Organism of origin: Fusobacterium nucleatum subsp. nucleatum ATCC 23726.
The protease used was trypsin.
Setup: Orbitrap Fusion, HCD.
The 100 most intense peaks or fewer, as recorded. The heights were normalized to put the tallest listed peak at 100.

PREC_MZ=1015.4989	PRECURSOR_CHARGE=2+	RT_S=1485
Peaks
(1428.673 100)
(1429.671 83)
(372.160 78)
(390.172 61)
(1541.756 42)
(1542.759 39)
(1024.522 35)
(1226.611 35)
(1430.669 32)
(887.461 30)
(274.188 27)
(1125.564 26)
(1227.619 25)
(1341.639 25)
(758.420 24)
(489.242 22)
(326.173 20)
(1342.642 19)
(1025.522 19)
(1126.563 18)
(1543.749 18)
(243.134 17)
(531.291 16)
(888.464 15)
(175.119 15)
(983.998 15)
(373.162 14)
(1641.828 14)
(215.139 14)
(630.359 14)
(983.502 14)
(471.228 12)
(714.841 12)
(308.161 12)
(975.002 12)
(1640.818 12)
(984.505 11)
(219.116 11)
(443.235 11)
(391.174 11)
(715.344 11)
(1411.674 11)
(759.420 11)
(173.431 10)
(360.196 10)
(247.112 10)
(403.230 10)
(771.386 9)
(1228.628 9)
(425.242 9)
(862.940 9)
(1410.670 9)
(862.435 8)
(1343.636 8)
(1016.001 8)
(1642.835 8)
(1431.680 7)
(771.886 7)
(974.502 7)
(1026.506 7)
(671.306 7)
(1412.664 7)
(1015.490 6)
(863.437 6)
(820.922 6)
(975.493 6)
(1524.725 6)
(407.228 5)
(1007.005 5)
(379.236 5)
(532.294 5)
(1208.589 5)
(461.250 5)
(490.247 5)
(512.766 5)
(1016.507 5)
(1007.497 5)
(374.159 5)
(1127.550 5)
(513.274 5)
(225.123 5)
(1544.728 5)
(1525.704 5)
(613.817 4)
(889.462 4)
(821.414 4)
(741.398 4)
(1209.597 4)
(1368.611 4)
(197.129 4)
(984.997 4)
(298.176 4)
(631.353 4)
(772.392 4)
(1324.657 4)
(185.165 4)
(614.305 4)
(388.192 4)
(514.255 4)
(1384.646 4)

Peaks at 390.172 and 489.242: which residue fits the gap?
The difference is 99.070, which corresponds to valine (V), residue mass 99.068.

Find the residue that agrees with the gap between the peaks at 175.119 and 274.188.
The residue mass of valine (V) is 99.068, which matches the gap of 99.069.

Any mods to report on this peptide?
Yes, report oxidation on M3.

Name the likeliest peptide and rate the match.
ELM(+15.99)VISDTTHEQVQEVR - 99%

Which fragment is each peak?
1428.67 → y12
1429.67 → y12 iso1
372.16 → b3-H2O
390.17 → b3
1541.76 → y13
1542.76 → y13 iso1
1024.52 → y8
1226.61 → y10
1430.67 → y12 iso2
887.46 → y7
274.19 → y2
1125.56 → y9
1227.62 → y10 iso1
1341.64 → y11
758.42 → y6
489.24 → b4
326.17 → b3-CH4SO
1342.64 → y11 iso1
1025.52 → y8 iso1
1126.56 → y9 iso1
243.13 → b2
531.29 → y4
888.46 → y7 iso1
175.12 → y1
984.00 → p-CH4SO^2+ iso1
373.16 → b3-H2O iso1
1641.83 → y14 iso1
215.14 → a2
630.36 → y5
983.50 → p-CH4SO^2+
471.23 → b4-H2O
714.84 → y12^2+
1640.82 → y14
984.51 → p-CH4SO^2+ iso2
219.12 → int(M(+15.99)V-CO)
391.17 → b3 iso1
715.34 → y12^2+ iso1
1411.67 → y12-NH3
759.42 → y6 iso1
360.20 → int(LM(+15.99)V)
247.11 → int(M(+15.99)V)
403.23 → y3
771.39 → y13^2+
1228.63 → y10 iso2
425.24 → b4-CH4SO
1410.67 → y12-H2O
1343.64 → y11 iso2
1642.84 → y14 iso2
1431.68 → y12 iso3
771.89 → y13^2+ iso1
820.92 → y14^2+
1524.73 → y13-NH3
1007.01 → p-NH3^2+
532.29 → y4 iso1
1208.59 → y10-H2O
490.25 → b4 iso1
512.77 → y8^2+
225.12 → b2-H2O
613.82 → y10^2+
889.46 → y7 iso2
741.40 → y6-NH3
1209.60 → y10-H2O iso1
772.39 → y13^2+ iso2
514.26 → y4-NH3

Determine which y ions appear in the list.
y1, y2, y3, y4, y5, y6, y7, y8, y9, y10, y11, y12, y13 and y14.

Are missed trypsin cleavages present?
Missed sites: 0.